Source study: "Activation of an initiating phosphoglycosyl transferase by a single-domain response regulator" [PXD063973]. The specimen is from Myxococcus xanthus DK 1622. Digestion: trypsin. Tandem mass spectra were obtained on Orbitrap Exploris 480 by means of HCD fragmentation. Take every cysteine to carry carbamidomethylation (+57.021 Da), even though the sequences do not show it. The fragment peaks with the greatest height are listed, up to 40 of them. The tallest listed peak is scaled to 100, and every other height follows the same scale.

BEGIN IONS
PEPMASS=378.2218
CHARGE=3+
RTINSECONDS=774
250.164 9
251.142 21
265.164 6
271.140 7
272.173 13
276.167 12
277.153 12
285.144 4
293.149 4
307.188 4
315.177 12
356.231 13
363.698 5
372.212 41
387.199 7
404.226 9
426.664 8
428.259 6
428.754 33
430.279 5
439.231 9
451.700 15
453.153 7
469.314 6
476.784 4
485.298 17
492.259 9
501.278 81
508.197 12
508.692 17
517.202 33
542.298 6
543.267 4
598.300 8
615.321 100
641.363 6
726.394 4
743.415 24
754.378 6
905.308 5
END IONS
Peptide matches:
1. YLLKNPQTR - very high
Modifications: none | Chemical formula: C51H85N15O14 | Precursor mass error: +3.1 ppm | Bonds covered: 7 of 8 | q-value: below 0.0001 | Protein: Ribonucleoside-diphosphate reductase (MXAN_5057, Q1D2B1) | Species: Myxococcus xanthus | Observed mass: 1131.644 Da
Interpreted peaks: 251.142 y4(2+), 276.167 y2, 277.153 b2, 356.231 internal LKN, 363.698 y6-NH3(2+), 372.212 y6(2+), 387.199 y3-NH3, 404.226 y3, 428.754 y7(2+), 469.314 internal LLKN, 476.784 y8-NH3(2+), 485.298 y8(2+), 501.278 y4, 598.300 y5-NH3, 615.321 y5, 726.394 y6-NH3, 743.415 y6